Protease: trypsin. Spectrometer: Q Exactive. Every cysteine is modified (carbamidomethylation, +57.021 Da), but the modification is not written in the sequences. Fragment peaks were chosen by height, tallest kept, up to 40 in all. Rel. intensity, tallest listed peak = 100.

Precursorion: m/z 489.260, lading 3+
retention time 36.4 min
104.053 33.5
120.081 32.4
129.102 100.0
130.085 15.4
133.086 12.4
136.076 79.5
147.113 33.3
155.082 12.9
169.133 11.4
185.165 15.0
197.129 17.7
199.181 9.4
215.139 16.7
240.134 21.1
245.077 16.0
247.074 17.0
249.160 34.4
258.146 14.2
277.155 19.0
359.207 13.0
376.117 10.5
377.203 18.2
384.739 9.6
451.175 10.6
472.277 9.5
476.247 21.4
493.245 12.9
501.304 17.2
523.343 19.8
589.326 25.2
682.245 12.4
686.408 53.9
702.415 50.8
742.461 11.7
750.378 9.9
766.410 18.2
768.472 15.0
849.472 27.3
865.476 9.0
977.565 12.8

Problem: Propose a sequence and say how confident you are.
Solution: MDEIKYPVLTEK (prob. 99%)

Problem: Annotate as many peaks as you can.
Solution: 104.053 = imm M, 129.102 = y1-H2O, 130.085 = y1-NH3, 136.076 = imm Y, 147.113 = y1, 247.074 = b2, 258.146 = y2-H2O, 376.117 = b3, 377.203 = y3, 472.277 = y4-H2O, 686.408 = y6, 849.472 = y7, 977.565 = y8
Further peaks fit a co-eluting peptide: LYLIATER (2+), giving 277.155 = b2, 476.247 = y4, 589.326 = y5, 702.415 = y6, 865.476 = y7